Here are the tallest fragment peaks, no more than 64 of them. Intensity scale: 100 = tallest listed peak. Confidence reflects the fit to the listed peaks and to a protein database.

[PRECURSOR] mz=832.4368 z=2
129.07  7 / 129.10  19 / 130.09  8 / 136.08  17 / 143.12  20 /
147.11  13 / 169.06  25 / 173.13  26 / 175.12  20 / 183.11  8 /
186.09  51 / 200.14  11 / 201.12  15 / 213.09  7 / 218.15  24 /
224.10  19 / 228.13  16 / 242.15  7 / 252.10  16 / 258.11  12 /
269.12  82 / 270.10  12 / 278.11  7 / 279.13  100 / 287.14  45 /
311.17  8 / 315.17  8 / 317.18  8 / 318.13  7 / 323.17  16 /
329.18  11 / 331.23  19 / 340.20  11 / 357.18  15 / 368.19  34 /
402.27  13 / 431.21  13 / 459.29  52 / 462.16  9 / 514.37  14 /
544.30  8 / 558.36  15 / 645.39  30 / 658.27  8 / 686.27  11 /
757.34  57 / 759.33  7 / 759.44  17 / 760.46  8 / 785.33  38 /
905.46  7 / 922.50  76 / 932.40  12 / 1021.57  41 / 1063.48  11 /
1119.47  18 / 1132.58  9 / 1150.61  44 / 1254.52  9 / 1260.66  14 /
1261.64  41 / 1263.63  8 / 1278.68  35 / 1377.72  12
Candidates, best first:
1. GQTVQQ(deam)VYNSVGALAK 99%
Modifications: deamidation on Q6 | Matched intensity: 60% | Cleavages seen: 14 of 15 | Measured neutral mass: 1662.859 Da | Order not shown by the fragments: G1-Q2
Ions assigned:
- internal GA, 129.07
- y1-H2O, 129.10
- y1-NH3, 130.09
- immonium Y, 136.08
- y1, 147.11
- b2-NH3, 169.06
- b2, 186.09
- y2-H2O, 200.14
- y2-NH3, 201.12
- y2, 218.15
- internal VQ, 228.13
- internal GAL, 242.15
- b3-H2O, 269.12
- internal YN, 278.11
- b3, 287.14
- internal QTV-H2O, 311.17
- internal SVGA, 315.17
- internal QTV, 329.18
- y3, 331.23
- internal VQQ(deam), 357.18
- b4-H2O, 368.19
- y4, 402.27
- y5, 459.29
- y6, 558.36
- y7, 645.39
- y8, 759.44
- y9, 922.50
- y10, 1021.57
- y11, 1150.61
- y12-H2O, 1260.66
- y12-NH3, 1261.64
- y12, 1278.68

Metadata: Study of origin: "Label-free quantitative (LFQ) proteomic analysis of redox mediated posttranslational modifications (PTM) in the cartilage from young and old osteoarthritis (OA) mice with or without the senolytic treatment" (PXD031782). Source organism: Mus musculus. Sample details: strain: C57BL/6; material: knee joint cartilage; health: osteoarthritis (anterior cruciate ligament transection). Digestion enzyme: trypsin. Spectra were acquired on Q Exactive HF.